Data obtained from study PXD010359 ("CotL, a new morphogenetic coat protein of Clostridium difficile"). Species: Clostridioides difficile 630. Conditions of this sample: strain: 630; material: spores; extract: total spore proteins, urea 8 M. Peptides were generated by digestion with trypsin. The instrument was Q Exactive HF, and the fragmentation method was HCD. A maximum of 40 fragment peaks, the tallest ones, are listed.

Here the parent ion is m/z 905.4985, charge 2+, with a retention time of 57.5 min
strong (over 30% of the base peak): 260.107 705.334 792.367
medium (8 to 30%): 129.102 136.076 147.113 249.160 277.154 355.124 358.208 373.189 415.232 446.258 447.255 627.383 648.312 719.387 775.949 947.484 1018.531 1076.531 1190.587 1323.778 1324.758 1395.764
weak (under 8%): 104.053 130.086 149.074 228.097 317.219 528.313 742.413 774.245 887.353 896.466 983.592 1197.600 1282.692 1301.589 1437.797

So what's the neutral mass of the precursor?
1808.982 Da, calculated as (m/z − 1.00728) × 2.

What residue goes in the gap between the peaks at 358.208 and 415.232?
Delta = 57.024; match: glycine (G) (residue mass 57.021).

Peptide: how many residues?
17 residues.

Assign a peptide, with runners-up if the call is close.
MQINPDKIKDVIGPGGK
ID confidence: confident
Not ruled out: none found

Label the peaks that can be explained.
147.113  y1
358.208  y4
415.232  y5
528.313  y6
627.383  y7
742.413  y8
983.592  y10
1323.778  y13
1437.797  y14
775.949  y15 2+
260.107  b2
373.189  b3
1282.692  b11
1395.764  b12
129.102  y1-H2O
130.086  y1-NH3
104.053  imm(M)

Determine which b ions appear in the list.
b2, b3, b11 and b12.